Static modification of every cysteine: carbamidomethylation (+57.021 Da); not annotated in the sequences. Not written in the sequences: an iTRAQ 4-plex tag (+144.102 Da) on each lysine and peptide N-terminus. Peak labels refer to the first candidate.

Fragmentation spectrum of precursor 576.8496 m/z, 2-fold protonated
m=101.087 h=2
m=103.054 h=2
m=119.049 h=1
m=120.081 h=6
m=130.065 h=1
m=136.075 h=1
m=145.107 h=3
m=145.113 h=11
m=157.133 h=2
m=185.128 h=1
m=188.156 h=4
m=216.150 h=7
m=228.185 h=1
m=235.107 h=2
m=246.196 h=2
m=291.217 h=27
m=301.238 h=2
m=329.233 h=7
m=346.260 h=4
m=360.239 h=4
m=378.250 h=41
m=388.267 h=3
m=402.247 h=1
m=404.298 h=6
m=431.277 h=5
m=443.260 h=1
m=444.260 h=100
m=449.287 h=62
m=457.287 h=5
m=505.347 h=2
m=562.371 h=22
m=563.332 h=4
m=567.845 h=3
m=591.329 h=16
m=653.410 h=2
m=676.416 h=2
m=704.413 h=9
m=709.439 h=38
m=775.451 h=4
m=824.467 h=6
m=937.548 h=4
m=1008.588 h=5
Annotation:
291.217,y1 +K
378.250,y2 +S
449.287,y3 +A
562.371,y4 +I
709.439,y5 +F
824.467,y6 +D
937.548,y7 +L
216.150,b1 +A
329.233,b2 +L
444.260,b3 +D
591.329,b4 +F
704.413,b5 +I
775.451,b6 +A
360.239,y2-H2O
431.277,y3-H2O
301.238,a2
563.332,a4
676.416,a5
567.845,precursor-H2O 2+
157.133,int. IA-CO
185.128,int. IA
120.081,Imm-F
Putative peptide: ALDFIASK (very strong, 99%)
Calculated mass: 1151.6794 Da | Precursor mass error: +4.6 ppm | Share of listed intensity explained: 86% | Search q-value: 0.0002 | Order not fixed by the main ion series: none

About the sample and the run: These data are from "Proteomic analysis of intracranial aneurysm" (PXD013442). The origin of the sample is Homo sapiens. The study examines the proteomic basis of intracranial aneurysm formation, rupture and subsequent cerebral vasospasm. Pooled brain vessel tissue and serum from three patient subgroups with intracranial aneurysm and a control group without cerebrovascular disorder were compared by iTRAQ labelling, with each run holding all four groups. Sample conditions: material: brain vessel tissue; groups in itraq mix: control and three intracranial aneurysm subgroups (pooled). The protein sample was treated with trypsin for digestion. Instrument used: LTQ Orbitrap. Fragmentation used: HCD.